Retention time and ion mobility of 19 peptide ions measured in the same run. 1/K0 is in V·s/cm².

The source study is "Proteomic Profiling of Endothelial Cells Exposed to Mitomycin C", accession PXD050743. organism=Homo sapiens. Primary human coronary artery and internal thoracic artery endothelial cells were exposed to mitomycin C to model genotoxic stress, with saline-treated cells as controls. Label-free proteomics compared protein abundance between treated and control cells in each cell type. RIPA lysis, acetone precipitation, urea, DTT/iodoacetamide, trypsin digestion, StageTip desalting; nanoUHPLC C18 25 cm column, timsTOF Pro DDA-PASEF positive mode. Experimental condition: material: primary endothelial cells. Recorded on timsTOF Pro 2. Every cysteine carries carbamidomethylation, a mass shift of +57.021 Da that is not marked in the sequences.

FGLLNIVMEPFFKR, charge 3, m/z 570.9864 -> 1/K0 0.849, RT 62.4 min
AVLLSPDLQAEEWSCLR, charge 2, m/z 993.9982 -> 1/K0 1.149, RT 52.8 min
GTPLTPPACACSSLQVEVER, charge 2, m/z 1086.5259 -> 1/K0 1.188, RT 36.1 min
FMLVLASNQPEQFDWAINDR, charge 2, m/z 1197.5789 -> 1/K0 1.284, RT 59.2 min
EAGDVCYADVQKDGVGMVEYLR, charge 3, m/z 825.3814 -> 1/K0 0.956, RT 43.5 min
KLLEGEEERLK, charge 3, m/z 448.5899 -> 1/K0 0.764, RT 12.4 min
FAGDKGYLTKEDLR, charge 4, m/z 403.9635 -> 1/K0 0.766, RT 16.8 min
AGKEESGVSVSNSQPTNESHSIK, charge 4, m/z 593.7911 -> 1/K0 0.867, RT 9.3 min
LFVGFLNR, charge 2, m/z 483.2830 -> 1/K0 0.808, RT 44.2 min
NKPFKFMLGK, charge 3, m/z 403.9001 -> 1/K0 0.719, RT 22.9 min
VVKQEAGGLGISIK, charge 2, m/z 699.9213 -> 1/K0 1.004, RT 22.6 min
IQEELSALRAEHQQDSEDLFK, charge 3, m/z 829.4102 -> 1/K0 0.992, RT 31.5 min
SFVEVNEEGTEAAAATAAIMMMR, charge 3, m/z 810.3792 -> 1/K0 1.076, RT 59.8 min
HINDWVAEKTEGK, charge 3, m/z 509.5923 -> 1/K0 0.823, RT 14.4 min
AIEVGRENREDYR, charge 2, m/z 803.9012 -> 1/K0 1.038, RT 9.0 min
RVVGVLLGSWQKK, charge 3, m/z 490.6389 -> 1/K0 0.832, RT 27.3 min
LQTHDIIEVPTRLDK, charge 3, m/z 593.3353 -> 1/K0 0.879, RT 29.8 min
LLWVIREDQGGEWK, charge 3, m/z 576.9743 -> 1/K0 0.798, RT 43.2 min
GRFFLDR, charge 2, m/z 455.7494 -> 1/K0 0.796, RT 21.0 min